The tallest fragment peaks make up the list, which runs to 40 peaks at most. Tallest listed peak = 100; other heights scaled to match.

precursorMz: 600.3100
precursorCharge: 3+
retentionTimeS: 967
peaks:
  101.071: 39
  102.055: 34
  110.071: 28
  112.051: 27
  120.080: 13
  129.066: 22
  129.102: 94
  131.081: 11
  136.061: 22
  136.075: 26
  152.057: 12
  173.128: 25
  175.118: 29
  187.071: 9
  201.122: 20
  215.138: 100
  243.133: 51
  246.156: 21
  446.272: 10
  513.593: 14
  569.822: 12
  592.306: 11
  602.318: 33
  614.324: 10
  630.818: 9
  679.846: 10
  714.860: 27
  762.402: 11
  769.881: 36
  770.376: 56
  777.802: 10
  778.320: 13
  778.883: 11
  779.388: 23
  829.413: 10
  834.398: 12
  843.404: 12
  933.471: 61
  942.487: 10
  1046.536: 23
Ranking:
#1 LEQASSHIGNSTQATVR - 99%
Formula: C73H123N25O28 | Calculated monoisotopic mass: 1797.8969 Da | Explained intensity: 57% | Bond coverage: 8 of 16 | Organism: Homo sapiens | Measured neutral mass: 1797.908 Da
Interpreted peaks: 215.138 = a2, 933.471 = y9, 770.376 = y15-17^2, 243.133 = b2, 101.071 = Imm-Q, 769.881 = y15-18^2, 102.055 = Imm-E, 175.118 = y1, 110.071 = Imm-H, 714.860 = y14^2, 173.128 = int(TV-28), 201.122 = int(TV), 843.404 = y16^2, 834.398 = y16-18^2, 592.306 = y11^2, 778.883 = y15^2, 762.402 = y7, 446.272 = y4

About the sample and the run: Species: Homo sapiens. Targeted quantitative mass spectrometry of ERK phospho-forms (unphosphorylated, mono- and doubly phosphorylated peptides) on a Q Exactive. Fragmentation was carried out by HCD.